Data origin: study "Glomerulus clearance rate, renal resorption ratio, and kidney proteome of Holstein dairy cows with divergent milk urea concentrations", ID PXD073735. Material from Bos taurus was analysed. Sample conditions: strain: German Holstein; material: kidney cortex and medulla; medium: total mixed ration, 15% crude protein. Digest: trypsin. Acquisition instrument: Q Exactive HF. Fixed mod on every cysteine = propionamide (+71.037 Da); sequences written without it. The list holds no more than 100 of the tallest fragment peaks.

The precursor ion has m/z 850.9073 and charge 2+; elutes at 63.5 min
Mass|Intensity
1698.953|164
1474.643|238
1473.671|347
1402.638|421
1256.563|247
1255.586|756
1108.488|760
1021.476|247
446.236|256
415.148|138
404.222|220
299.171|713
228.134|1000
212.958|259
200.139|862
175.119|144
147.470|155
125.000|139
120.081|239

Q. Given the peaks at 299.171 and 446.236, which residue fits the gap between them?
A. The gap is 147.065, which matches phenylalanine (F), residue mass 147.068.

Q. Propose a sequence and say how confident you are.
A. NIAFFSTNCVEGTAR 99%

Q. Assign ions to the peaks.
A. 175.119 = y(1)+ | 404.222 = y(4)+ | 1021.476 = y(9)+ | 1108.488 = y(10)+ | 1255.586 = y(11)+ | 1402.638 = y(12)+ | 1473.671 = y(13)+ | 228.134 = b(2)+ | 299.171 = b(3)+ | 446.236 = b(4)+ | 200.139 = a(2)+ | 120.081 = Imm-F

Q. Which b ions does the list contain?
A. b2, b3 and b4.

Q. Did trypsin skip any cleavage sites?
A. None present.

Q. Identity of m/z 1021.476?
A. What appears at m/z 1021.476 is y(9)+, namely the last 9 residues (TNCVEGTAR), charge 1+.

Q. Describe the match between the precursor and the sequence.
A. Against the calculated m/z of 850.9067, the error is +0.7 ppm.